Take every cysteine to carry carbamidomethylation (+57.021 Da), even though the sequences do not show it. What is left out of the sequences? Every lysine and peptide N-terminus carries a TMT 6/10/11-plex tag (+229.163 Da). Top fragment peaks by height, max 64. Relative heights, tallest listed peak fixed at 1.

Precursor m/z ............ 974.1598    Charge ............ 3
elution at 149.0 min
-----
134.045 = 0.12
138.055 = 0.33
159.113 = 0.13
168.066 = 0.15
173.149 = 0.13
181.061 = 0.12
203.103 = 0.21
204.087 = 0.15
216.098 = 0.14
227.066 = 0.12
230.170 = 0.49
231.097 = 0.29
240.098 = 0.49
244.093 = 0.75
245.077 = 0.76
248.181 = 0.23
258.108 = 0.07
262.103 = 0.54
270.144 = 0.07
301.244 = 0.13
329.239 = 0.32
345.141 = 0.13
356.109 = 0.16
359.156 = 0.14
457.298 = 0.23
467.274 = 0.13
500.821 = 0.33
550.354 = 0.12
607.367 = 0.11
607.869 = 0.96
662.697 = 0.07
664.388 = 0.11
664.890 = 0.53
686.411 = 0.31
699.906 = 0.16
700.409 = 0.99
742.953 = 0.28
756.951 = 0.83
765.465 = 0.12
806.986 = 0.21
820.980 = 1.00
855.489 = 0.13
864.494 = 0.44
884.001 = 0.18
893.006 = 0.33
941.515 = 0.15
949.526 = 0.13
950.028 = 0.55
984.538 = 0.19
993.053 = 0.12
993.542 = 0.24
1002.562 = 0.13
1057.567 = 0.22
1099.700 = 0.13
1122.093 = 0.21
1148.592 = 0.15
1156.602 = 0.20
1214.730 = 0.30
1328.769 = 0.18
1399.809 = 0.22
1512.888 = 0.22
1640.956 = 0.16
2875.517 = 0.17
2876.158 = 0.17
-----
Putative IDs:
  VQWKVDNALQSGNSQESVTEQD (confidence 0.99)
Molecular formula: C118[13C]8H200N32[15N]2O45 | Error: -1.4 ppm | Bond coverage: 17 of 21 | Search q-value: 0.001 | Cleavage: one end was not made by the enzyme | Residues whose order the peaks leave open: W3-K4, S17-E20
Fragment annotation: 820.98 b10^2+ | 700.41 b8^2+ | 607.87 b6^2+ | 756.95 b9^2+ | 245.08 y2-NH3 | 244.09 y2-H2O | 950.03 b13^2+ | 262.10 y2 | 664.89 b7^2+ | 230.17 cleaved tag | 240.10 internal-QE-H2O | 864.49 b11^2+ | 500.82 b4^2+ | 893.01 b12^2+ | 329.24 b1 | 1214.73 b6 | 231.10 internal-TE | 993.54 b14^2+ | 457.30 b2 | 1057.57 b15^2+ | 1512.89 b9 | 1399.81 b8 | 203.10 internal-TE-CO | 1122.09 b16^2+ | 1156.60 b17-H2O^2+ | 984.54 b14-H2O^2+ | 884.00 b12-H2O^2+ | 1328.77 b7 | 1640.96 b10 | 941.52 b13-NH3^2+ | 359.16 internal-TEQ | 216.10 internal-QS | 345.14 internal-SQE | 1099.70 b5 | 301.24 a1 | 855.49 b11-H2O^2+ | 134.05 y1 | 550.35 b5^2+ | 258.11 internal-QE

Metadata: The sample is from Homo sapiens. Recorded for this sample: material: lung tissue; clinical group: never-smoker lung adenocarcinoma without EGFR or ALK alteration; extract: tryptic peptides, high-pH reversed-phase fraction, global proteome; fraction: 24. The proteins underwent trypsin digestion. Instrument: Q Exactive (fragmentation by HCD).